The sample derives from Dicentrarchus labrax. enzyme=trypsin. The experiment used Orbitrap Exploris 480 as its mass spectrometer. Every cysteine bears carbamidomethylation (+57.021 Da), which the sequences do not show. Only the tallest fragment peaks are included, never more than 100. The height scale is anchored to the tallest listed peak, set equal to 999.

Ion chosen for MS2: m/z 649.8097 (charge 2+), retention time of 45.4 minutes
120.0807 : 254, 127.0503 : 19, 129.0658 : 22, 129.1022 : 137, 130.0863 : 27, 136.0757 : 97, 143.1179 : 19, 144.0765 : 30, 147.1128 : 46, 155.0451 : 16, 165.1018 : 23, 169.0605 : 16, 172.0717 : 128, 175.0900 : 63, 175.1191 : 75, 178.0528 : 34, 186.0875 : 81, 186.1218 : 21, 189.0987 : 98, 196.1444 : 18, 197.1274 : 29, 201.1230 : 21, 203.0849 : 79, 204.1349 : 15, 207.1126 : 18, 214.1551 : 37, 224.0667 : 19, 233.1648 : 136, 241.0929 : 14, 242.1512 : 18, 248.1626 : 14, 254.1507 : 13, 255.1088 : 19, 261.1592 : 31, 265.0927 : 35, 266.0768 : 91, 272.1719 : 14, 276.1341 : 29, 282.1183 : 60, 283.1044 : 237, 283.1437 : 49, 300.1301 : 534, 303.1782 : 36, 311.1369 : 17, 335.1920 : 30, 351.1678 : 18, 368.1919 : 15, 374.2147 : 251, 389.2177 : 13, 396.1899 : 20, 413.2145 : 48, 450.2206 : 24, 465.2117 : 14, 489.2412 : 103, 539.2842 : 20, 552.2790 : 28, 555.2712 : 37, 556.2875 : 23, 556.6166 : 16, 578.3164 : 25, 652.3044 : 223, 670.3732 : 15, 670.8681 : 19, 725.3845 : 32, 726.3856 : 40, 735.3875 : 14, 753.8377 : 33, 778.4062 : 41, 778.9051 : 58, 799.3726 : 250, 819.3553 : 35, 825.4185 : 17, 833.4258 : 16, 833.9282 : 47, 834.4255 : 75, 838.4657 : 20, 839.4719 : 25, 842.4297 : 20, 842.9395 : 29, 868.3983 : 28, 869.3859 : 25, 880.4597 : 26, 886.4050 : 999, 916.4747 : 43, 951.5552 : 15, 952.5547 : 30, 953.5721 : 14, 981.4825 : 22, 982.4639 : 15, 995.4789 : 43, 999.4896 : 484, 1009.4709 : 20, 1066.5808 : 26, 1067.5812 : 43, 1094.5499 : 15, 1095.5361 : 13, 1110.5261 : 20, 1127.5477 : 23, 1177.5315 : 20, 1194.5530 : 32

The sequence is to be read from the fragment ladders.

Precursor at m/z 649.8097 and 2+, hence neutral mass 1297.605 Da.

y ladder, starting at 19.018 for water plus a proton, read from the C-terminus:
y1 175.1191: +156.1013 = R
y ion 303.1782: +128.0591 = a gap that could be Q, or A + G
y ion 374.2147: +71.0365 = A
y ion 489.2412: +115.0265 = D
y ion 652.3044: +163.0632 = Y
y ion 799.3726: +147.0682 = F
y ion 886.4050: +87.0324 = S
y ion 999.4896: +113.0846 = L/I
y ion 1127.5477: +128.0581 = Q
What remains between the final y ion and the whole peptide (MH+)? 171.06 = a gap that could be G + N

Series: b; read from: N-terminus; start: a proton (1.007):
b2 172.0717: +171.0644 = a gap that could be G + N
b3 300.1301: +128.0584 = Q
b4 413.2145: +113.0844 = L/I

Combined: (171.0644 Da)QLSFYDA(128.0591 Da)R. These steps give only the mass of each gap. I and L are not distinguished.

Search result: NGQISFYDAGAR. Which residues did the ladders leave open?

The gap of 171.0644 is NG, calculated 171.064.
The gap of 128.0591 is GA, calculated 128.059.
Its calculated mass is 1297.605 Da, and the precursor gives 1297.605.

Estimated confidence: secure, 99%
Ions assigned: 120.0807 = Imm-F; 129.0658 = AG internal; 136.0757 = Imm-Y; 144.0765 = a2; 155.0451 = b2-NH3; 172.0717 = b2; 175.1191 = y1; 186.0875 = GQ internal; 201.1230 = IS internal; 214.1551 = QI-CO internal; 242.1512 = QI internal; 282.1183 = b3-H2O; 283.1044 = b3-NH3; 283.1437 = FY-CO internal; 300.1301 = b3; 303.1782 = y3; 311.1369 = FY internal; 374.2147 = y4; 396.1899 = b4-NH3; 413.2145 = b4; 489.2412 = y5; 555.2712 = y10-H2O²⁺; 652.3044 = y6; 799.3726 = y7; 868.3983 = y8-H2O; 869.3859 = y8-NH3; 886.4050 = y8; 981.4825 = y9-H2O; 982.4639 = y9-NH3; 999.4896 = y9; 1110.5261 = y10-NH3; 1127.5477 = y10